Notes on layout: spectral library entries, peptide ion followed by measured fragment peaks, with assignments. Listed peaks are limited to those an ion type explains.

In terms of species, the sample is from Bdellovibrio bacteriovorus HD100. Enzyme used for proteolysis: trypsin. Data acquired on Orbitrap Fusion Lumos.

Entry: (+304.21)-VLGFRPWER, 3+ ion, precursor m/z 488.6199
175.118 <721> <y1>, 294.150 <114> <y4^2>, 304.161 <43> <y2>, 305.214 <152> <whole tag>, 363.687 <52> <y5-17^2>,
376.288 <138> <a1>, 404.282 <596> <b1>, 439.282 <195> <b5^2>, 517.367 <182> <b2>, 570.264 <160> <y4-17>,
574.389 <321> <b3>, 587.292 <999> <y4>, 721.452 <48> <b4>, 726.366 <91> <y5-17>, 860.531 <46> <b5-17>,
873.433 <69> <y6-17>, 874.439 <71> <y6-17 13C>, 930.455 <476> <y7-17>, 947.475 <31> <y7>, 1043.540 <474> <y8-17>,
1044.542 <475> <y8-17 13C>
P(correct): 0.99

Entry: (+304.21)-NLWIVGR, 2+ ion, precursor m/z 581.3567
232.141 <236> <y2>, 305.214 <481> <whole tag>, 419.257 <554> <b1>, 444.290 <208> <y4>, 532.340 <965> <b2>,
630.369 <268> <y5>, 690.429 <281> <a3>, 718.419 <999> <b3>, 743.457 <346> <y6>, 831.503 <549> <b4>
P(correct): 0.95

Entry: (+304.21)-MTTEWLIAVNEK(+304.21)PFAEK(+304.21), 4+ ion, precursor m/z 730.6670
159.091 <415> <imm. W>, 214.118 <29> <VN internal>, 217.133 <40> <PF-28 internal>, 245.128 <44> <PF internal>, 272.175 <20> <WL-28 internal>,
298.212 <24> <LIA internal>, 300.169 <23> <WL internal>, 305.214 <197> <whole tag>, 316.165 <25> <PFA internal>, 436.256 <73> <b1>,
448.263 <106> <y5^2>, 451.319 <186> <y1>, 537.301 <62> <b2>, 562.351 <81> <y2-18>, 580.362 <138> <y2>,
638.348 <103> <b3>, 651.398 <185> <y3>, 664.414 <140> <y6^2>, 676.394 <180> <NEK(+304.21) internal>, 728.935 <98> <y7^2>,
767.391 <999> <b4>, 775.460 <81> <VNEK(+304.21) internal>, 785.956 <221> <y8^2>, 798.468 <91> <y4>, 835.490 <205> <y9^2>,
871.009 <210> <y10^2>, 895.519 <598> <y5>, 925.474 <83> <a5>, 927.552 <83> <y11^2>, 953.470 <730> <b5>,
1013.068 <25> <b12^2>, 1038.557 <18> <a6>, 1048.540 <23> <b6-18>, 1066.554 <376> <b6>, 1179.646 <47> <b7>,
1250.674 <39> <b8>
P(correct): 0.99

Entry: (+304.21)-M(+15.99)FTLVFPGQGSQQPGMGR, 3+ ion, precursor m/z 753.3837
232.140 <107> <y2>, 283.138 <204> <PGQ internal>, 305.213 <339> <whole tag>, 452.247 <249> <b1>, 517.253 <869> <y5>,
523.245 <90> <y10^2>, 555.247 <128> <PGQGSQ internal>, 599.317 <187> <b2>, 600.281 <388> <y12^2>, 636.365 <151> <b3-64>,
645.309 <122> <y6>, 682.349 <270> <b3-18>, 700.365 <520> <b3>, 749.449 <307> <b4-64>, 773.366 <149> <y7>,
785.451 <165> <a4>, 813.449 <856> <b4>, 848.513 <338> <b5-64>, 860.395 <150> <y8>, 912.516 <739> <b5>,
917.428 <433> <y9>, 995.590 <112> <b6-64>, 1045.476 <160> <y10>, 1059.580 <225> <b6>, 1102.502 <361> <y11>,
1199.552 <999> <y12>
P(correct): 0.99

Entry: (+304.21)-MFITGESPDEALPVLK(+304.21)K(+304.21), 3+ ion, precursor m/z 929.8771
300.118 <109> <SPD internal>, 305.214 <361> <whole tag>, 314.134 <58> <ESP internal>, 342.129 <396> <PDE internal>, 408.261 <86> <a1>,
413.165 <274> <PDEA internal>, 429.163 <117> <ESPD internal>, 436.254 <456> <b1>, 451.319 <485> <y1>, 498.856 <137> <y3^2>,
555.324 <59> <a2>, 583.323 <421> <b2>, 596.916 <763> <y5^2>, 597.418 <845> <y5^2 13C>, 653.459 <110> <y6^2>,
653.960 <130> <y6^2 13C>, 696.406 <611> <b3>, 742.515 <93> <PVLK(+304.21) internal>, 797.454 <330> <b4>, 854.476 <108> <b5>,
855.477 <114> <b5 13C>, 883.622 <287> <y2>, 924.206 <94> <p-17^3>, 955.525 <92> <a6>, 983.515 <603> <b6>,
996.710 <223> <y3>, 1052.543 <139> <b7-18>, 1053.549 <145> <b7-18 13C>, 1070.549 <615> <b7>, 1071.553 <658> <b7 13C>,
1192.826 <999> <y5>, 1282.624 <104> <b9>, 1411.674 <99> <b10>, 1482.721 <126> <b11>, 1483.717 <223> <b11 13C>,
1595.782 <87> <b12>
P(correct): 0.99

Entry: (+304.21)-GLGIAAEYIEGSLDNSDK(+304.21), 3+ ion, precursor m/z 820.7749
136.075 <365> <imm. Y>, 272.123 <132> <AAE internal>, 305.214 <76> <whole tag>, 451.320 <358> <y1>, 532.340 <209> <b3>,
566.345 <130> <y2>, 645.424 <423> <b4>, 653.375 <321> <y3>, 716.460 <485> <b5>, 767.422 <293> <y4>,
787.502 <370> <b6>, 865.423 <137> <y5-17>, 882.447 <381> <y5>, 916.539 <999> <b7>, 995.534 <99> <y6>,
1051.605 <91> <a8>, 1079.604 <517> <b8>, 1139.585 <212> <y8>, 1268.625 <158> <y9>
P(correct): 0.99